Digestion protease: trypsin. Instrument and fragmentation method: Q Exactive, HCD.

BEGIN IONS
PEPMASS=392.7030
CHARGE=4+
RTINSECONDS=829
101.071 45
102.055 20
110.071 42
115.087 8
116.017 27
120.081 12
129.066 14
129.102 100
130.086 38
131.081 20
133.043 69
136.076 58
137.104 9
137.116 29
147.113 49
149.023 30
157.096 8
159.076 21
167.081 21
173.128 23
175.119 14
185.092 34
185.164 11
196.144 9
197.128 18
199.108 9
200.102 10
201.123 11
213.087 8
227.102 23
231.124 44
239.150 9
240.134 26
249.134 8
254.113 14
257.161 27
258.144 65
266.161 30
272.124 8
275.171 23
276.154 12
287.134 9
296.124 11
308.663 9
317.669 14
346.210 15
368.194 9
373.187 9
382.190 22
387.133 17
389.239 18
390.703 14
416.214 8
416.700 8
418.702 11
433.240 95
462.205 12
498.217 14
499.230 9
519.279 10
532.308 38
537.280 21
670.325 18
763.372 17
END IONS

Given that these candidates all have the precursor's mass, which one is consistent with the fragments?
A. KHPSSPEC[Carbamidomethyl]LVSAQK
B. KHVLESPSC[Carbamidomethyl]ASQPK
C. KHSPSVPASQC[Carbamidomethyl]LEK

Answer: A

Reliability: 99%
Labelled peaks: 101.07: imm Q | 102.06: imm E | 110.07: imm H | 129.10: y1-H2O+ | 130.09: y1-NH3+ | 133.04: imm C(cam) | 147.11: y1+ | 249.13: b2-NH3+ | 254.11: internal PSS-H2O | 257.16: y2-H2O+ | 258.14: y2-NH3+ | 266.16: b2+ | 272.12: internal PSS | 275.17: y2+ | 287.13: internal SAQ | 308.66: b6-H2O++ | 317.67: b6++ | 346.21: y3+ | 373.19: b7-H2O++ | 382.19: b7++ | 387.13: internal PEC[Carbamidomethyl] | 416.21: y4-NH3+ | 433.24: y4+ | 462.21: b8++ | 498.22: internal PSSPE | 532.31: y5+ | 537.28: b5+ | 763.37: b7+